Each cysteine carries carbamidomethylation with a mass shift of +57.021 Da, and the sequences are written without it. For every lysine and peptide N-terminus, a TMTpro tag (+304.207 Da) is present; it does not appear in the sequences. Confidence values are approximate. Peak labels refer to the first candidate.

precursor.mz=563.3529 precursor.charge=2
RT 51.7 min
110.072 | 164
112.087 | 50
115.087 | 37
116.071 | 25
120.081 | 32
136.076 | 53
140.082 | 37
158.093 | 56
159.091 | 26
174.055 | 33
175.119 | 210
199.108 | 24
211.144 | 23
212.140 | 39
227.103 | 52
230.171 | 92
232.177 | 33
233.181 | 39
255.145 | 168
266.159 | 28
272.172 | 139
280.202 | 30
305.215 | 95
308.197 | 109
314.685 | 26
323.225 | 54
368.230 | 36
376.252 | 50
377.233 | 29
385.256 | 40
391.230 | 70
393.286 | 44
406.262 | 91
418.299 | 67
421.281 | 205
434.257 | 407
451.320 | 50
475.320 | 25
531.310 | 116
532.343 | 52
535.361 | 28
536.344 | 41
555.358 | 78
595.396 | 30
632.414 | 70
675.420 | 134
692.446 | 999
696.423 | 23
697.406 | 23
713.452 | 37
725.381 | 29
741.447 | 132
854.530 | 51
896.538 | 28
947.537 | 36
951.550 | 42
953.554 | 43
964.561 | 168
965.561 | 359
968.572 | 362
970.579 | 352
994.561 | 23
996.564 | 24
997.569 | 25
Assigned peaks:
y1 +R	175.119
y2 +P	272.172
y3 +L	385.256
y5 +PI	595.396
y6 +P	692.446
b1 +E	434.257
b2 +P	531.310
b4 +PI	741.447
b5 +L	854.530
y1-NH3	158.093
y2-NH3	255.145
y3-NH3	368.230
y6-NH3	675.420
a1	406.262
a4	713.452
internal PI	211.144
internal PPI	308.197
internal PPIL	421.281
Imm-R-NH3	112.087
cleaved tag	305.215
Proposed peptide: EPPILPR - firm
Mods: only the fixed ones | Elemental formula: C46[13C]7H89N11[15N]2O13 | Explained intensity: 51% | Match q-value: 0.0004 | Source protein: NudC domain-containing protein 3 (NUDCD3, Q8IVD9) | Residues: 164-170 | Precursor neutral mass: 1124.691 Da

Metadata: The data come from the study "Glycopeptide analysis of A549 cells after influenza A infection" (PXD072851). The proteins had been digested by trypsin. MS/MS fragmentation: HCD.